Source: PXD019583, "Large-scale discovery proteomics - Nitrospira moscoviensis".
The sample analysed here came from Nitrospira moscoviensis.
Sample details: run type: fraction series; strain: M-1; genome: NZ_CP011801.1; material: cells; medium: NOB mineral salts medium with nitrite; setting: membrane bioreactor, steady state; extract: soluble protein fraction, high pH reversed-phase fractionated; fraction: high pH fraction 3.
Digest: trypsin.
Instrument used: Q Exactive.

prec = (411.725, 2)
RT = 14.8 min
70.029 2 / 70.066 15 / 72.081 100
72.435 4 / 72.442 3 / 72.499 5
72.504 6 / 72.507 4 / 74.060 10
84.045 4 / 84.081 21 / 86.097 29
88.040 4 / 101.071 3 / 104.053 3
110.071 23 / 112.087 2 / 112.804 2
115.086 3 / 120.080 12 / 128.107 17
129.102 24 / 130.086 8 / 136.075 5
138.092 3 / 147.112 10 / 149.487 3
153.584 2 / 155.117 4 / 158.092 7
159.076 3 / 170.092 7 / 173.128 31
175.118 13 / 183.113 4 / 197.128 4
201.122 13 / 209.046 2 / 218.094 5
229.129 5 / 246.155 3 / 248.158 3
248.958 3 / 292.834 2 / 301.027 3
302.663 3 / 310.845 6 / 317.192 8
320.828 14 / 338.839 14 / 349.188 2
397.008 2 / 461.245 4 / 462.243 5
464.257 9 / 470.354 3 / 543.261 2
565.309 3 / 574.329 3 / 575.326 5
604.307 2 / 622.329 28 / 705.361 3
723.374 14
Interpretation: VTGTFAAR (confidence 0.99)
Elemental formula: C36H59N11O11 | Cleavages seen: 7 of 7 | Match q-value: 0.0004 | Observed mass: 821.435 Da
Peak labels:
175.118 y1
246.155 y2
317.192 y3
464.257 y4
565.309 y5
622.329 y6
723.374 y7
201.122 b2
158.092 y1-NH3
229.129 y2-NH3
302.663 y6-H2O²⁺
705.361 y7-H2O
183.113 b2-H2O
173.128 a2
159.076 TG internal
72.081 imm(V)
74.060 imm(T)
112.087 imm(R-NH3)
120.080 imm(F)